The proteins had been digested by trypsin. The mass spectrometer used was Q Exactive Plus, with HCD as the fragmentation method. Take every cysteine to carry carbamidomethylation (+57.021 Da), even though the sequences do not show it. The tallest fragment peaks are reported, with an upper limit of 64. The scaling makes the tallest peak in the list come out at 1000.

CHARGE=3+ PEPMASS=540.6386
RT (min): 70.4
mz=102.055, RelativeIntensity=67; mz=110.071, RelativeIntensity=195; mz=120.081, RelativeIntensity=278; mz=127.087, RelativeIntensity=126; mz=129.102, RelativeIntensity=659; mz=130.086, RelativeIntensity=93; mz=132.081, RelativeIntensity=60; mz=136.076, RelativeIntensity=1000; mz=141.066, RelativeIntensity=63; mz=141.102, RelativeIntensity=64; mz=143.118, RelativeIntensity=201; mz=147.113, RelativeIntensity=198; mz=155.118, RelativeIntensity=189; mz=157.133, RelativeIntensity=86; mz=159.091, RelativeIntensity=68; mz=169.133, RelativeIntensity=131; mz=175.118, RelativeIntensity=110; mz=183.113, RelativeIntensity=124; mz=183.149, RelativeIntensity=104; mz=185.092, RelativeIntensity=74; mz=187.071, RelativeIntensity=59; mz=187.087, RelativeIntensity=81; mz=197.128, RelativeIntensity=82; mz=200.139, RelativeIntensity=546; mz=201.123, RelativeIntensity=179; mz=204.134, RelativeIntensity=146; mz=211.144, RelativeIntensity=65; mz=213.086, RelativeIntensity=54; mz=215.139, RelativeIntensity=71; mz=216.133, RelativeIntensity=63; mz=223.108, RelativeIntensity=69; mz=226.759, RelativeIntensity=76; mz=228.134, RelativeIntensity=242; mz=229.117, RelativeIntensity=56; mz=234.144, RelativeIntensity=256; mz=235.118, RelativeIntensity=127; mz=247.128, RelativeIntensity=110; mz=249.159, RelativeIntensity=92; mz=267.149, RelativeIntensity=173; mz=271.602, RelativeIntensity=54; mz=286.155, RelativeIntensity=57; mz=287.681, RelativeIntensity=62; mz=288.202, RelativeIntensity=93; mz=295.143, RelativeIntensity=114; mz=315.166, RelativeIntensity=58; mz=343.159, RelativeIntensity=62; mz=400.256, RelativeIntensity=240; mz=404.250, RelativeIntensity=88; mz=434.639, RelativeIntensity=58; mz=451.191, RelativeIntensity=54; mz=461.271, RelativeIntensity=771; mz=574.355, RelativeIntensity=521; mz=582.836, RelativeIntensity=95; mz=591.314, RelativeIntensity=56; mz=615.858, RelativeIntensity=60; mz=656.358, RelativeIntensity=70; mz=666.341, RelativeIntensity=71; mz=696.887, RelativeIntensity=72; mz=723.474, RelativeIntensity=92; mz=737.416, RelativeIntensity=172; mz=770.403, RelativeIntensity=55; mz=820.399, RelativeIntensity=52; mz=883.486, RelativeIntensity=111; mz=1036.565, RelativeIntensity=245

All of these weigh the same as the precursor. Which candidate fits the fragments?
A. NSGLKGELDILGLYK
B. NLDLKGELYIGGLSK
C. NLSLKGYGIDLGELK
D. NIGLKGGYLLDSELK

B, i.e. NLDLKGELYIGGLSK.

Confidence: 0.99
Interpreted peaks: y1 at 147.113, y2 at 234.144, y4 at 404.250, y5 at 461.271, y6 at 574.355, y6 2+ at 287.681, y7 at 737.416, y10 at 1036.565, y11 2+ at 582.836, y13 2+ at 696.887, b2 at 228.134, b3 at 343.159, b7 at 770.403, b8 at 883.486, y1-H2O at 129.102, y1-NH3 at 130.086, y2-H2O at 216.133, a2 at 200.139, a3 at 315.166, int LS-H2O at 183.113, int GE at 187.071, int LS at 201.123, int LD at 229.117, imm E at 102.055, imm Y at 136.076